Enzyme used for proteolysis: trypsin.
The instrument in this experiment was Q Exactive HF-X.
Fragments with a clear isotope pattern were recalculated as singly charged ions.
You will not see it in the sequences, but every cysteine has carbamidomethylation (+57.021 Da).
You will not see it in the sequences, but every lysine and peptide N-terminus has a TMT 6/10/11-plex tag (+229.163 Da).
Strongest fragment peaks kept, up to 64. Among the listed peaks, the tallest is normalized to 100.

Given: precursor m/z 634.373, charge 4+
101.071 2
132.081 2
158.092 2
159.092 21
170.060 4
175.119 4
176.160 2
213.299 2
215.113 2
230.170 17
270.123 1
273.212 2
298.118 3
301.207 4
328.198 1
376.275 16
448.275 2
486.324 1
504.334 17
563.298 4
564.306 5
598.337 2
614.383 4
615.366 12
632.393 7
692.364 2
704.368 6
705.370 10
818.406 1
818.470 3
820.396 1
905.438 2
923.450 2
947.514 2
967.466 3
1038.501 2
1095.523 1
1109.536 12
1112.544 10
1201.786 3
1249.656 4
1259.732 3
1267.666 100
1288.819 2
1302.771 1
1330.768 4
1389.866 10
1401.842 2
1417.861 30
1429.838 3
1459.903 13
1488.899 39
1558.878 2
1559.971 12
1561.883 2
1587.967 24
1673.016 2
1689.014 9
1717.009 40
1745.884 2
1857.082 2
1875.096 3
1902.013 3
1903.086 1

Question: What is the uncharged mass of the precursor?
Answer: Computed: 2533.463 Da. Method: (m/z − 1.00728) × 4.

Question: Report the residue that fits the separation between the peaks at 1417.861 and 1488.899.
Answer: Measured gap 71.038 versus residue mass 71.037: a match to alanine (A).

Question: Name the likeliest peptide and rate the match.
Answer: QKKESEAVEWQQK
ID confidence: 99%

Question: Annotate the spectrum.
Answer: b9 = 1717.01; b7 = 1488.90; b6 = 1417.86; b8 = 1587.97; imm W = 159.09; intact tag = 230.17; y2 = 504.33; y1 = 376.28; a8 = 1559.97; y3-NH3 = 615.37; a6 = 1389.87; a9 = 1689.01; y3 = 632.39; y3-H2O = 614.38; b4 = 1201.79; a10 = 1875.10; y4 = 818.47; imm Q = 101.07; b5 = 1288.82; y5 = 947.51; y2-H2O = 486.32; b10 = 1903.09

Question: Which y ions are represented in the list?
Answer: y1, y2, y3, y4 and y5.

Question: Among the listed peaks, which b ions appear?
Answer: b4, b5, b6, b7, b8, b9 and b10.